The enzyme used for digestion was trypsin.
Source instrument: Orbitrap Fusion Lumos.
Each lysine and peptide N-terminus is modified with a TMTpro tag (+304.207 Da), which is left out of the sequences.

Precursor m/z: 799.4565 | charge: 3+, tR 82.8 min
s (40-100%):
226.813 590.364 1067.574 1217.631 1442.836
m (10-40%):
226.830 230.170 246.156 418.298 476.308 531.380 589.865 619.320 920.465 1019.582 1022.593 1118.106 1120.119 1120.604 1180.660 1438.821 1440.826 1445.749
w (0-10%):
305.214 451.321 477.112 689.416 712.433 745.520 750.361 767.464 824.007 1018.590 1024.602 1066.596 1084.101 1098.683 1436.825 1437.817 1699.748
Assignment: KVDIDPTVGLMPFQ(deam)AR - 95%
Elemental formula: C96[13C]14H180N22[15N]4O30S | Monoisotopic mass: 2395.3430 Da | Precursor mass error: +1.9 ppm | Bond coverage: 8 of 15 | Protein: Succinate--CoA ligase [ADP-forming] subunit beta (sucC, Q6MGW1) | Location: 146-161 | Observed mass: 2395.348 Da | Order not shown by the fragments: K1-D3, I4-D5, P6-T7, P12-Q14, A15-R16
Ions assigned: [(246.156, "y2"), (305.214, "intact tag"), (476.308, "b3 2+"), (590.364, "b5 2+"), (619.320, "y5"), (689.416, "b7 2+"), (750.361, "y6"), (767.464, "b9 2+"), (824.007, "b10 2+"), (920.465, "y8"), (1217.631, "y11"), (1445.749, "y13")]